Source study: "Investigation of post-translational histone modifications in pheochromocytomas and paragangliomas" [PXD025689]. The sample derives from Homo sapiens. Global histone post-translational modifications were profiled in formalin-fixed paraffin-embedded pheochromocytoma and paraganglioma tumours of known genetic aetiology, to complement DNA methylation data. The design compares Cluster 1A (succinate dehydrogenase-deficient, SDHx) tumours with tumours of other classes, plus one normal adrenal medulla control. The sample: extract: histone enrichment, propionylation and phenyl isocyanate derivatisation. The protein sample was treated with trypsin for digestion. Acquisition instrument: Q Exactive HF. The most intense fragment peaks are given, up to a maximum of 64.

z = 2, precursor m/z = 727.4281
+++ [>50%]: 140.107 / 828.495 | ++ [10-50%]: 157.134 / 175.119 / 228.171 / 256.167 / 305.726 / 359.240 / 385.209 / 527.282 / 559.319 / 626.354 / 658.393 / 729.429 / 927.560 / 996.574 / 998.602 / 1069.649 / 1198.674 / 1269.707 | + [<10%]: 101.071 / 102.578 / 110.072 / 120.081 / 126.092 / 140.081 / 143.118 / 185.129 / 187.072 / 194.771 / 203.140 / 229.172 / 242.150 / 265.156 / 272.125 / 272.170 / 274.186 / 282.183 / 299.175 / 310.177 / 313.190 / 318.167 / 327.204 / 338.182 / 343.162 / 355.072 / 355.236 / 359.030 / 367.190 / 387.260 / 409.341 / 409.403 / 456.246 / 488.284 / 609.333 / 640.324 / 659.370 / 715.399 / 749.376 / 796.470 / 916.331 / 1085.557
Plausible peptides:
  K[+56.0262]AEAAVVAVAEK[+56.0262]R (probable, 85%)
PTMs: propionylation on K1 and propionylation on K12
Elemental formula: C64H112N18O20
Monoisotopic mass: 1452.8300 Da
Intensity explained: 62%
Protein: Selenoprotein H (SELENOH, Q8IZQ5)
Protein positions: 9-21
Species: Homo sapiens
Order not fixed by the main ion series: none
Peak identities:
157.13  a1
175.12  y1
228.17  a2
242.15  int AAV
256.17  b2
272.13  int AEA
343.16  int AEAA
359.24  y2
385.21  b3
456.25  b4
488.28  y3
527.28  b5
559.32  y4
609.33  b6-NH3
626.35  b6
658.39  y5
729.43  y6
796.47  b8
828.50  y7
927.56  y8
998.60  y9
1069.65  y10
1198.67  y11
1269.71  y12